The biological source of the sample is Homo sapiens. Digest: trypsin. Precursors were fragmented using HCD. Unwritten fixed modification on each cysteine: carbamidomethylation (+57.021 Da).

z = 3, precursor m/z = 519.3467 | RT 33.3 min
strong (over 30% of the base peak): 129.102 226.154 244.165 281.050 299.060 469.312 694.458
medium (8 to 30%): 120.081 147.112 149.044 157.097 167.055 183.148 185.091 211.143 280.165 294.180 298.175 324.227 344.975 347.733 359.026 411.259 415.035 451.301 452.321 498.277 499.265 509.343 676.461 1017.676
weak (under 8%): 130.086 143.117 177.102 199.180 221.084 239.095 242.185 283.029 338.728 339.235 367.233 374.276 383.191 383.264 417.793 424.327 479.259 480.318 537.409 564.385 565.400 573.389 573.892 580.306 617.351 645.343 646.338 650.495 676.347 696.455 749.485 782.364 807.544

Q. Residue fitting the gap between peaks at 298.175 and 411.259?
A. The gap comes to 113.084. The residue that fits is leucine or isoleucine (L/I), residue mass 113.084.

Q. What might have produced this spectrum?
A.
  SPIIKPLIPKPKPK 99%

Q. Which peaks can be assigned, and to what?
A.
y1 147.112
y2 244.165
y4 469.312
y6 694.458
y6²⁺ 347.733
y7 807.544
y9 1017.676
y9²⁺ 509.343
y10²⁺ 573.389
b2 185.091
b3 298.175
b4 411.259
b7 749.485
b9²⁺ 480.318
y1-H2O 129.102
y1-NH3 130.086
y2-H2O 226.154
y4-H2O 451.301
b3-H2O 280.165
b13-H2O²⁺ 696.455
a2 157.097
a4 383.264
PII internal 324.227
IKP internal 339.235
PIIK internal 452.321
y10²⁺ isotope 573.892

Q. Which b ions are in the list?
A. b2, b3, b4, b7 and b9.

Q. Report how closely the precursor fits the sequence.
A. The expected m/z is 519.3481, making the error -2.7 ppm.

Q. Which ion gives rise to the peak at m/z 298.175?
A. The peak at m/z 298.175 comes from b3, that is, the first 3 residues (SPI), charge 1+.

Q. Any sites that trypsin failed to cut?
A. Count: 0.